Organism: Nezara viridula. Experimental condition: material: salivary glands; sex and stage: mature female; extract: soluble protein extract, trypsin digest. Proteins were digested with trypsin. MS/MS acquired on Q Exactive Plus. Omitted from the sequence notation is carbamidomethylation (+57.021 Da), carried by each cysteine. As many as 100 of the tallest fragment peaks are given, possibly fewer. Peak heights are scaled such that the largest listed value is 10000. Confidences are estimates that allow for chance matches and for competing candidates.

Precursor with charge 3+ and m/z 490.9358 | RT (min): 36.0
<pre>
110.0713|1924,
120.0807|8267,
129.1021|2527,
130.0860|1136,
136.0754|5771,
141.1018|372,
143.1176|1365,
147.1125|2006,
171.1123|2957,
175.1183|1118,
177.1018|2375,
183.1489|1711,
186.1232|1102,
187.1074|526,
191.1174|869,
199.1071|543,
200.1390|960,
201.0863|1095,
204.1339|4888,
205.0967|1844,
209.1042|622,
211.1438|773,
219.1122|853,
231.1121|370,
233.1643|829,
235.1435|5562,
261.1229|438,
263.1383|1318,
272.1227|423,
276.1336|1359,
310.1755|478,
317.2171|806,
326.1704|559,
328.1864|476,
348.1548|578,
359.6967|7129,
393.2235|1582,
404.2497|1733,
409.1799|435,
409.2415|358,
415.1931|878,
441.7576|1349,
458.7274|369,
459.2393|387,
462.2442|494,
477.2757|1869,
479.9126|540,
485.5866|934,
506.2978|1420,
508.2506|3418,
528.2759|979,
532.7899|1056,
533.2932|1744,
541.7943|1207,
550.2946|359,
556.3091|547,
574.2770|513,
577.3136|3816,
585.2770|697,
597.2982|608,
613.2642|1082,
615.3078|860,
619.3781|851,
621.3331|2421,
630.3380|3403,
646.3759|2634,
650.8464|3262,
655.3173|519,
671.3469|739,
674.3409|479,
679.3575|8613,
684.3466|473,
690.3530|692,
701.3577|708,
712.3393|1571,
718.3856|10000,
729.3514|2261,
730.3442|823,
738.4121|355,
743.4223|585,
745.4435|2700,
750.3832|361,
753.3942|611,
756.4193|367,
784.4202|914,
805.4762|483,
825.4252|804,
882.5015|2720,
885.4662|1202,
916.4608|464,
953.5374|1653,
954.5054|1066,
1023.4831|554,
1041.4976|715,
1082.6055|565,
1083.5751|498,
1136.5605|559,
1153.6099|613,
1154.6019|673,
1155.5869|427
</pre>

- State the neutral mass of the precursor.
  Evaluating 3 × (m/z − 1.00728) gives 1469.786 Da.

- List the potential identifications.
  1. IGFAEAHVIESIGK - confident, 99%

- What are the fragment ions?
  147.1125 -> y1+ +K; 204.1339 -> y2+ +G; 317.2171 -> y3+ +I; 404.2497 -> y4+ +S; 533.2932 -> y5+ +E; 646.3759 -> y6+ +I; 745.4435 -> y7+ +V; 882.5015 -> y8+ +H; 441.7576 -> y8++; 953.5374 -> y9+ +A; 477.2757 -> y9++; 541.7943 -> y10++ +E; 1153.6099 -> y11+ +A; 577.3136 -> y11++; 650.8464 -> y12++ +F; 679.3575 -> y13++ +G; 171.1123 -> b2+ +IG; 825.4252 -> b8+; 129.1021 -> y1-H2O+; 130.0860 -> y1-NH3+; 186.1232 -> y2-H2O+; 187.1074 -> y2-NH3+; 532.7899 -> y10-H2O++; 1136.5605 -> b11-H2O+; 143.1176 -> a2+; 177.1018 -> internal GF-CO; 191.1174 -> internal FA-CO; 201.0863 -> internal AE; 205.0967 -> internal GF; 209.1042 -> internal AH; 219.1122 -> internal FA; 272.1227 -> internal AEA; 276.1336 -> internal GFA; 348.1548 -> internal FAE; 409.1799 -> internal AEAH; 110.0713 -> immonium H; 120.0807 -> immonium F

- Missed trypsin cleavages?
  It has none.

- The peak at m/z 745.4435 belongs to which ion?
  Identity of m/z 745.4435: y7+ - the last 7 residues (VIESIGK), charge 1+.

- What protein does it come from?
  Band 7 domain-containing protein (NEZAVI_LOCUS4384, A0A9P0H4I2), residues 273 to 286.

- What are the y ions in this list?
  y1, y2, y3, y4, y5, y6, y7, y8, y9, y10, y11, y12 and y13.